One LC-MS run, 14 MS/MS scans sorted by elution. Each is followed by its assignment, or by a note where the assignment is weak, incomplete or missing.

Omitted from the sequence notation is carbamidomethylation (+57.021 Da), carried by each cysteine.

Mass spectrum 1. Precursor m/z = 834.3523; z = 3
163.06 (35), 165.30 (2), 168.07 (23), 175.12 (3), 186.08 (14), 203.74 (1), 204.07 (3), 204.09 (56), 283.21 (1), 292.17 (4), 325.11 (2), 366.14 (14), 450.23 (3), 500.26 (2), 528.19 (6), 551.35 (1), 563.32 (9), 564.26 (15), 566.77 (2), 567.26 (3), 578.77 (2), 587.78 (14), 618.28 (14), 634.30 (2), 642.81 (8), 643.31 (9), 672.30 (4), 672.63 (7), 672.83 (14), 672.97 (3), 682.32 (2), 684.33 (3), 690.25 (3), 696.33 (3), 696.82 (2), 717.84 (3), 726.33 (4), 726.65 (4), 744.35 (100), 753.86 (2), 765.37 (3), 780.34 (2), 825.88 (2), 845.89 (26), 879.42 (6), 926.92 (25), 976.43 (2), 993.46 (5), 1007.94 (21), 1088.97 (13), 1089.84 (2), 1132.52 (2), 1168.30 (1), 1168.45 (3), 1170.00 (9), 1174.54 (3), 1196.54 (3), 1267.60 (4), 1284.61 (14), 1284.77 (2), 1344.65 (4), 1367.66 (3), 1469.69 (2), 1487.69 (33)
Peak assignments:
  175.12 y1
  450.23 y4
  563.32 y5
  765.37 y7
  879.42 y8
  993.46 y9
  292.17 b2
  976.43 y9-NH3
  168.07 HexNAc-2H2O oxonium
  186.08 HexNAc-H2O oxonium
  204.09 HexNAc oxonium
  366.14 HexHexNAc oxonium
  528.19 Hex2HexNAc oxonium
  564.26 Y2 3+
  618.28 Y3 3+
  642.81 Y0 2+
  672.30 Y4 3+
  726.33 Y5 3+
  744.35 Y1 2+
  845.89 Y2 2+
  926.92 Y3 2+
  1007.94 Y4 2+
  1088.97 Y5 2+
  1284.61 Y0
  1487.69 Y1
  643.31 Y0 2+ isotope
  672.63 Y4 3+ isotope
Suggested sequence: YKN(+1216.42)NSDISSTR, probability 90%
Intensity explained: 75%
Backbone bonds with an ion: 6 of 10

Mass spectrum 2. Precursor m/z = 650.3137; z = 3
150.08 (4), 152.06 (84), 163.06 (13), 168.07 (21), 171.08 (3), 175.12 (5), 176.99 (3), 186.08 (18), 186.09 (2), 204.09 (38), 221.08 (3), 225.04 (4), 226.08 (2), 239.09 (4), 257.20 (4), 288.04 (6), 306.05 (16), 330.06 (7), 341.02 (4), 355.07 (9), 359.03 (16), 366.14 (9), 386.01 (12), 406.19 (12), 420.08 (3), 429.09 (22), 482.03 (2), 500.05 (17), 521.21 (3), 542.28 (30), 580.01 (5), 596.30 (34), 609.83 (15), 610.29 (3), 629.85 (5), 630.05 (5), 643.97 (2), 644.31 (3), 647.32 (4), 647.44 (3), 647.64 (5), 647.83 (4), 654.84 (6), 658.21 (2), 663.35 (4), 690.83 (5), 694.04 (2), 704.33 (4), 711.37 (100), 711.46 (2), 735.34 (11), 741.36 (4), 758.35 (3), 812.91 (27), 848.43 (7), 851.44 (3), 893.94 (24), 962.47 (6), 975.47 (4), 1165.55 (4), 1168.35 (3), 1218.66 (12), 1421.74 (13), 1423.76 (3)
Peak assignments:
  175.12 y1
  406.19 y3
  521.21 y4
  735.34 y6
  848.43 y7
  962.47 y8
  257.20 b2
  168.07 HexNAc-2H2O oxonium
  186.08 HexNAc-H2O oxonium
  204.09 HexNAc oxonium
  366.14 HexHexNAc oxonium
  542.28 Y2 3+
  596.30 Y3 3+
  609.83 Y0 2+
  711.37 Y1 2+
  812.91 Y2 2+
  893.94 Y3 2+
  1218.66 Y0
  1421.74 Y1
Suggested sequence: KKN(+730.26)ITLDCAR, probability 90%
Intensity explained: 54%
Backbone bonds with an ion: 6 of 9

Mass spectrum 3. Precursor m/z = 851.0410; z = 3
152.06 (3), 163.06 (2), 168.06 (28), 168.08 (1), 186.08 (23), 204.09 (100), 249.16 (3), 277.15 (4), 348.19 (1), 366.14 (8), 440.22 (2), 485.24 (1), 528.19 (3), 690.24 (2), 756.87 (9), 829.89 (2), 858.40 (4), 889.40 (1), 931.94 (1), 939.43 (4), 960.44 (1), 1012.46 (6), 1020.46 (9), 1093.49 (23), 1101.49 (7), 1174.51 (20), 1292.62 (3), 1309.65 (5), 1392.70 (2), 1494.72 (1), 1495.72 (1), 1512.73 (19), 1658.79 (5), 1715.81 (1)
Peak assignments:
  348.19 y3
  485.24 y4
  277.15 b2
  440.22 b3
  249.16 a2
  168.06 HexNAc-2H2O oxonium
  186.08 HexNAc-H2O oxonium
  204.09 HexNAc oxonium
  366.14 HexHexNAc oxonium
  528.19 Hex2HexNAc oxonium
  756.87 Y1 2+
  829.89 Y1+Fuc 2+
  858.40 Y2 2+
  939.43 Y3 2+
  1020.46 Y4 2+
  1101.49 Y5 2+
  1309.65 Y0
  1512.73 Y1
  1658.79 Y1+Fuc
  1715.81 Y2
Suggested sequence: YLYLASN(+1241.45)HSNK, probability 90%
Intensity explained: 78%
Backbone bonds with an ion: 4 of 10

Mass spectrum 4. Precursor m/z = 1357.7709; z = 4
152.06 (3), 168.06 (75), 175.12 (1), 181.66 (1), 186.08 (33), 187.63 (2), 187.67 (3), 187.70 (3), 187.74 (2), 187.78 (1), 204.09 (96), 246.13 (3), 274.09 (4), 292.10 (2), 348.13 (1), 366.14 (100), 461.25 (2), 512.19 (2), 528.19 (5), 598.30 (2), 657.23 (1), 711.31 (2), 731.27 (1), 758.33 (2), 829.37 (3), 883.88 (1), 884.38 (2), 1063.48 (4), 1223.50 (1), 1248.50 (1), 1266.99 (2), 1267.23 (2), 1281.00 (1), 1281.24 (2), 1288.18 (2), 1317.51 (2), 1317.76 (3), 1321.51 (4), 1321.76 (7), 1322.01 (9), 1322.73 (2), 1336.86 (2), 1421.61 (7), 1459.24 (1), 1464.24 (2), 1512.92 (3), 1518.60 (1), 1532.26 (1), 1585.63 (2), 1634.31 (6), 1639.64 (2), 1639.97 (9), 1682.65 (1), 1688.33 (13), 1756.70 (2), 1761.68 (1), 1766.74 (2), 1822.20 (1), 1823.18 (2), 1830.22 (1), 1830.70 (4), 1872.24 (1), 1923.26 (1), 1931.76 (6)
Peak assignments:
  175.12 y1
  461.25 y4
  598.30 y5
  758.33 y6
  829.37 y7
  1063.48 y9
  1223.50 y10
  1421.61 y12
  711.31 y12 2+
  1766.74 y15
  883.88 y15 2+
  246.13 a2
  168.06 HexNAc-2H2O oxonium
  186.08 HexNAc-H2O oxonium
  204.09 HexNAc oxonium
  366.14 HexHexNAc oxonium
  512.19 HexHexNAcFuc oxonium
  528.19 Hex2HexNAc oxonium
  1288.18 Y1 3+
  1336.86 Y1+Fuc 3+
  1830.22 Y0 2+
  1931.76 Y1 2+
  884.38 y15 2+ isotope
  1830.70 Y0 2+ isotope
Suggested sequence: CINGTCYCEEGFTGEDCGKPTCPHACHTQGR plus an N-glycan near 1769 Da; its composition is open, probability 90%

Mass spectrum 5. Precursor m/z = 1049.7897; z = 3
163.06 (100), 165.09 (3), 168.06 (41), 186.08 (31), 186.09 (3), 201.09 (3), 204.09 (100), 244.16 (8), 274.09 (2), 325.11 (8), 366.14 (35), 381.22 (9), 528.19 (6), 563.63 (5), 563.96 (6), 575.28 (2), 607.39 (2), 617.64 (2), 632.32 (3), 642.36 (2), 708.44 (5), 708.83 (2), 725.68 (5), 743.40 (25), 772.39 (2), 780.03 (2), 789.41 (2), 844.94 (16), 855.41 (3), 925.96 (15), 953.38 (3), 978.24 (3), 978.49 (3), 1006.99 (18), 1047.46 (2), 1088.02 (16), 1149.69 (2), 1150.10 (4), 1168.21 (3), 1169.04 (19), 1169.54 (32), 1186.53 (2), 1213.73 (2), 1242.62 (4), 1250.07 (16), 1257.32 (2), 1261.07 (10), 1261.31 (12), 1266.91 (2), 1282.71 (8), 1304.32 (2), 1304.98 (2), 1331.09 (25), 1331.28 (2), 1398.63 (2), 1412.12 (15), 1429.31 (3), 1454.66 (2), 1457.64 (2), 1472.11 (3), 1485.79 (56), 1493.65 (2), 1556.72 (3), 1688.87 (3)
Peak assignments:
  244.16 y2
  381.22 y3
  607.39 y5
  708.44 y6
  201.09 b2
  575.28 b5
  789.41 b7
  772.39 b7-NH3
  168.06 HexNAc-2H2O oxonium
  186.08 HexNAc-H2O oxonium
  204.09 HexNAc oxonium
  366.14 HexHexNAc oxonium
  528.19 Hex2HexNAc oxonium
  563.63 Y2 3+
  617.64 Y3 3+
  725.68 Y5 3+
  743.40 Y1 2+
  844.94 Y2 2+
  925.96 Y3 2+
  1006.99 Y4 2+
  1088.02 Y5 2+
  1282.71 Y0
  1485.79 Y1
  1688.87 Y2
  563.96 Y2 3+ isotope
Suggested sequence: AEFN(+1864.63)ITLIHPK, probability 90%
Intensity explained: 57%
Backbone bonds with an ion: 6 of 10

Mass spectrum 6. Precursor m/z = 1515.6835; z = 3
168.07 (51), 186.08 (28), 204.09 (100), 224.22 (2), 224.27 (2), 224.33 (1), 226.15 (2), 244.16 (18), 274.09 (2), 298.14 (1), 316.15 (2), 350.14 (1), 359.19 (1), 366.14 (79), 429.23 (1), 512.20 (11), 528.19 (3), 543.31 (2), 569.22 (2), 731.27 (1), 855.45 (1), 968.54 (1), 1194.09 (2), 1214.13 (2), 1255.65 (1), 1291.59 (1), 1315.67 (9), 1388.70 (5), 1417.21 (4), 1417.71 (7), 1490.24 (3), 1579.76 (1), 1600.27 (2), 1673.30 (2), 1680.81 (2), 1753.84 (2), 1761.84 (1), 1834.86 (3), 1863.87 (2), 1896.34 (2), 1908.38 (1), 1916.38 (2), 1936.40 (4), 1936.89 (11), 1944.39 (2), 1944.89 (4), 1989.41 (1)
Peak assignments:
  244.16 y2
  359.19 y3
  543.31 y5
  316.15 b3
  429.23 b4
  855.45 b8
  968.54 b9
  226.15 y2-H2O
  298.14 b3-H2O
  1753.84 b16-H2O
  168.07 HexNAc-2H2O oxonium
  186.08 HexNAc-H2O oxonium
  204.09 HexNAc oxonium
  366.14 HexHexNAc oxonium
  512.20 HexHexNAcFuc oxonium
  528.19 Hex2HexNAc oxonium
  1214.13 Y0 2+
  1315.67 Y1 2+
  1388.70 Y1+Fuc 2+
  1417.21 Y2 2+
  1490.24 Y2+Fuc 2+
  1417.71 Y2 2+ isotope
Suggested sequence: LDSLVAQQLQSKNECGILADPK, glycosylated (about 2118 Da of glycan, composition uncertain), probability 90%

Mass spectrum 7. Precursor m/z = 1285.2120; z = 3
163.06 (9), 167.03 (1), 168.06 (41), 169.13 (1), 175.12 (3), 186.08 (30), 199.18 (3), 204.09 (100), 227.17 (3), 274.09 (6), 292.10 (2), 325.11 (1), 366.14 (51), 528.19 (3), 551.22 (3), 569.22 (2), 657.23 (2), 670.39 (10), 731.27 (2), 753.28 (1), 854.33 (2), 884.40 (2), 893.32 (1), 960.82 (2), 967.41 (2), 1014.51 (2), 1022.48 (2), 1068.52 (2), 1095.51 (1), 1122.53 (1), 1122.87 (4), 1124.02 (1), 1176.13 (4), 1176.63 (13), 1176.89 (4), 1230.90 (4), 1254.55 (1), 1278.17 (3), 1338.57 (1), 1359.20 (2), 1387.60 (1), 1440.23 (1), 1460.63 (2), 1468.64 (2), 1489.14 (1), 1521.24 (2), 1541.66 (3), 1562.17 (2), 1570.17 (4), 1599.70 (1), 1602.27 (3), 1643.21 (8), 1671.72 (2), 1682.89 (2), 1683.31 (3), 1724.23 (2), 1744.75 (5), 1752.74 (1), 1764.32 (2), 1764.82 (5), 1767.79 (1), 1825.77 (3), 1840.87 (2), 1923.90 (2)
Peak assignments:
  175.12 y1
  551.22 y4
  753.28 y6
  854.33 y7
  967.41 y8
  1254.55 y11
  325.11 y5-NH3 2+
  168.06 HexNAc-2H2O oxonium
  186.08 HexNAc-H2O oxonium
  204.09 HexNAc oxonium
  366.14 HexHexNAc oxonium
  528.19 Hex2HexNAc oxonium
  1022.48 Y1 2+
  1095.51 Y1+Fuc 2+
  1124.02 Y2 2+
  1840.87 Y0
  199.18 internal-LL-CO
  227.17 internal-LL
Suggested sequence: YLPVNSSLLTSDCSER with an N-glycan of about 2013 Da, composition not settled, probability 90%

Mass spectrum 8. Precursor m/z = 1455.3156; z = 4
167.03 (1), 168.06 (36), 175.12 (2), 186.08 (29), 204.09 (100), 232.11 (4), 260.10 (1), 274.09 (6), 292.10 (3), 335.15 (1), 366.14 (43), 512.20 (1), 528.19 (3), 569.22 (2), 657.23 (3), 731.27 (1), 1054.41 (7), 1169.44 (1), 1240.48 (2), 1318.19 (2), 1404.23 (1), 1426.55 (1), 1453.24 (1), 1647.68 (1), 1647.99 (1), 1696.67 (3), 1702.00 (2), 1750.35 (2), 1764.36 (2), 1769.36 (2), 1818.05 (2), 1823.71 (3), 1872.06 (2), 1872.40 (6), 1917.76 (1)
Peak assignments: -
Suggested sequence: not identified

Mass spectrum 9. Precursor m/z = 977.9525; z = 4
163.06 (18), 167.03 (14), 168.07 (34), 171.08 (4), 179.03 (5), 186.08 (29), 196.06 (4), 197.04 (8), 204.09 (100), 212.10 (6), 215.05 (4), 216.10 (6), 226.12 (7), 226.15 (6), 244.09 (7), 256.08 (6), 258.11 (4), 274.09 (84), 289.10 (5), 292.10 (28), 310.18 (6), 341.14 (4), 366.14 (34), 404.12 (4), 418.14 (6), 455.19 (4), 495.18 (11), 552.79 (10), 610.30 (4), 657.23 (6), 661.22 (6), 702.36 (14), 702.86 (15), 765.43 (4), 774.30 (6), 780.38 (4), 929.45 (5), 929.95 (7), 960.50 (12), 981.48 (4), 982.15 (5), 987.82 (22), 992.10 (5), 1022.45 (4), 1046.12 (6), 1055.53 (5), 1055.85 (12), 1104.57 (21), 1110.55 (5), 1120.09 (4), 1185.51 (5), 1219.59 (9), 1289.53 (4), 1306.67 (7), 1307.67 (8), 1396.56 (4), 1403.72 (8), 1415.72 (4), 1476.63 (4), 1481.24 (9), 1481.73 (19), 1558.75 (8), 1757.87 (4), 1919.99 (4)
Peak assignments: -
Suggested sequence: unidentified

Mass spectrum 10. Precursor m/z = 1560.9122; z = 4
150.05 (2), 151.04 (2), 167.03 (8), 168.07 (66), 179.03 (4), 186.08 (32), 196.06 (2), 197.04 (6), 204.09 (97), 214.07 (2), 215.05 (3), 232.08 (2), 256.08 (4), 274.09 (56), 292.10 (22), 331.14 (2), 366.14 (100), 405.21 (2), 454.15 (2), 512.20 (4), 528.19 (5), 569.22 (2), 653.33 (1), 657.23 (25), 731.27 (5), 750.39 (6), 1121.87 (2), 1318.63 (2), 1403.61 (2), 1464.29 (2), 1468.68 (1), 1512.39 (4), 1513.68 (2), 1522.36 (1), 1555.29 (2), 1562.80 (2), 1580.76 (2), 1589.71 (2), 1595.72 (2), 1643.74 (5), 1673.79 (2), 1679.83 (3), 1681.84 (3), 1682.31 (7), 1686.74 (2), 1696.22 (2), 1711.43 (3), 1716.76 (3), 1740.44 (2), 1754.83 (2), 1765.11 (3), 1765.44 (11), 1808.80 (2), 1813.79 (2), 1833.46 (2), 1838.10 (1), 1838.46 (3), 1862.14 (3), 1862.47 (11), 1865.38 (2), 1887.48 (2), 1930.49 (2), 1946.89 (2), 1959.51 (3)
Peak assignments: -
Suggested sequence: unidentified

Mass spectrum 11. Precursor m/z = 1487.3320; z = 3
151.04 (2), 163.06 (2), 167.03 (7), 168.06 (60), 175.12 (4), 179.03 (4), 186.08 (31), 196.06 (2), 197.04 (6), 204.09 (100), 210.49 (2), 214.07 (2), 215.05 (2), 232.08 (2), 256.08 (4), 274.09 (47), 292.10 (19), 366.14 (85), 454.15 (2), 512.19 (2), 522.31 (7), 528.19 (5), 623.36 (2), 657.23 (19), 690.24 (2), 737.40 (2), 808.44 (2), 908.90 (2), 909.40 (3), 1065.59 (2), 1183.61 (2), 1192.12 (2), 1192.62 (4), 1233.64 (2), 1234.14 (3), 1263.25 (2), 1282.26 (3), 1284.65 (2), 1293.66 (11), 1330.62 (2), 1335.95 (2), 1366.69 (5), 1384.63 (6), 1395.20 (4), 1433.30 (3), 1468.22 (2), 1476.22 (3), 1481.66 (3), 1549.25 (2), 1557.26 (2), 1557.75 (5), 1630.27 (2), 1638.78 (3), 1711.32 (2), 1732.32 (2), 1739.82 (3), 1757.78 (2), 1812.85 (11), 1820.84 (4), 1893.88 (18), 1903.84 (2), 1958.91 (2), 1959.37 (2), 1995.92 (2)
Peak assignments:
  175.12 y1
  522.31 y4
  623.36 y5
  737.40 y6
  808.44 y7
  168.06 HexNAc-2H2O oxonium
  186.08 HexNAc-H2O oxonium
  204.09 HexNAc oxonium
  366.14 HexHexNAc oxonium
  512.19 HexHexNAcFuc oxonium
  528.19 Hex2HexNAc oxonium
  1192.12 Y0 2+
  1293.66 Y1 2+
  1366.69 Y1+Fuc 2+
  1395.20 Y2 2+
  1468.22 Y2+Fuc 2+
  1476.22 Y3 2+
  1557.26 Y4 2+
  1192.62 Y0 2+ isotope
  1557.75 Y4 2+ isotope
Suggested sequence: LGLSFNSISAVDNGSLANTPHLR carrying about 2077 Da of N-glycan of unsettled composition, probability 90%

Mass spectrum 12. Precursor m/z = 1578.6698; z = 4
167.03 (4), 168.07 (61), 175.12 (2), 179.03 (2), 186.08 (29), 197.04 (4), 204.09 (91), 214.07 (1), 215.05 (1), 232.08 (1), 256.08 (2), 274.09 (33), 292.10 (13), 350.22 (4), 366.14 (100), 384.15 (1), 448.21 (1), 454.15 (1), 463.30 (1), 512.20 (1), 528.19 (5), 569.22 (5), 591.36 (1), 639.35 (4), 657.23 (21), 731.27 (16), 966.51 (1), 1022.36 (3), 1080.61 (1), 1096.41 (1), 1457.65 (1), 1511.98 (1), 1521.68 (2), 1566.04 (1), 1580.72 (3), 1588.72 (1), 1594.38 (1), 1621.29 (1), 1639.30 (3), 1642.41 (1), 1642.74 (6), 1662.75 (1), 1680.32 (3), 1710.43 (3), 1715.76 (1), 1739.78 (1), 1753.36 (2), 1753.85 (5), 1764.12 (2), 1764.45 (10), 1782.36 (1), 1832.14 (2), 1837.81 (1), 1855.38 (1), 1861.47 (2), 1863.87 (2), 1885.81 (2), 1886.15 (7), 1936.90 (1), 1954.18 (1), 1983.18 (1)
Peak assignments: -
Suggested sequence: unknown

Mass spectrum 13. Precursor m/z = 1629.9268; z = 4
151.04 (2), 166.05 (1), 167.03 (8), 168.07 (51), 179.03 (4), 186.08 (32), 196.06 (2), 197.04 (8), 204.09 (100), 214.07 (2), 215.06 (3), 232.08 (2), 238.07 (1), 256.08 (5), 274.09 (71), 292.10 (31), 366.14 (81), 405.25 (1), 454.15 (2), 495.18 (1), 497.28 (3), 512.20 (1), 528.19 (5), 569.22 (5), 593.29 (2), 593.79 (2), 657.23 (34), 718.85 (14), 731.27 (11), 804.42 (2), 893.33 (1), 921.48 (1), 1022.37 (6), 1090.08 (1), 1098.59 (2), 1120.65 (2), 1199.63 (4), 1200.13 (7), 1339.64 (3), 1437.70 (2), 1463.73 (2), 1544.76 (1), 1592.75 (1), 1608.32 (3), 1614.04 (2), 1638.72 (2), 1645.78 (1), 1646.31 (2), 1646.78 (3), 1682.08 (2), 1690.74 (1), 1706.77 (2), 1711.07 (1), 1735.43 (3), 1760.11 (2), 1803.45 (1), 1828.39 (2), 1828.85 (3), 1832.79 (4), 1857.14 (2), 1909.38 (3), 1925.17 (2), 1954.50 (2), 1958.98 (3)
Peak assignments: -
Suggested sequence: unknown

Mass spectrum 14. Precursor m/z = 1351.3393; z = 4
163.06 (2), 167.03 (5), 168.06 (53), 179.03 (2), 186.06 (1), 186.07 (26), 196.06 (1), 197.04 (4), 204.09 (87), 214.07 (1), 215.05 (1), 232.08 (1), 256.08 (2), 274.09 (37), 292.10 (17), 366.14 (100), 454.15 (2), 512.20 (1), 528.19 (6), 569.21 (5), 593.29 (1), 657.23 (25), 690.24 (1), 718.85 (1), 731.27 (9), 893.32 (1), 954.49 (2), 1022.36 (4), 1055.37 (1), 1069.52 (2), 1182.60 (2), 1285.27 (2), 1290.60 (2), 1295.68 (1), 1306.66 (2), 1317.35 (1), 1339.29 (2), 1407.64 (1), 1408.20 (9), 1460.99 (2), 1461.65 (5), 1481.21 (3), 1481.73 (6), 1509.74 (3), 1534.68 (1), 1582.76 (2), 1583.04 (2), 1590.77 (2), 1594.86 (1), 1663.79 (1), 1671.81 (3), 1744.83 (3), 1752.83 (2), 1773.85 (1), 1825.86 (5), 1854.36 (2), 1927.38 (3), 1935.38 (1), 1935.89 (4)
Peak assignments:
  954.49 y8
  1069.52 y9
  1182.60 y10
  1295.68 y11
  1594.86 y13
  168.06 HexNAc-2H2O oxonium
  186.07 HexNAc-H2O oxonium
  204.09 HexNAc oxonium
  274.09 NeuAc-H2O oxonium
  292.10 NeuAc oxonium
  366.14 HexHexNAc oxonium
  512.20 HexHexNAcFuc oxonium
  528.19 Hex2HexNAc oxonium
  657.23 HexHexNAcNeuAc oxonium
  1306.66 Y0 2+
  1408.20 Y1 2+
  1481.21 Y1+Fuc 2+
  1509.74 Y2 2+
  1582.76 Y2+Fuc 2+
  1590.77 Y3 2+
  1671.81 Y4 2+
  1752.83 Y5 2+
Suggested sequence: AFEN(+2790.00)VTDLQWLILDHNLLENSK, probability 90%
Intensity explained: 80%
Backbone bonds with an ion: 5 of 21

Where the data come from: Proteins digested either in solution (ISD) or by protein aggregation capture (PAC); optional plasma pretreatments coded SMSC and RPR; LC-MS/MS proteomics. Digestion protease: trypsin. Peptides were fragmented with HCD.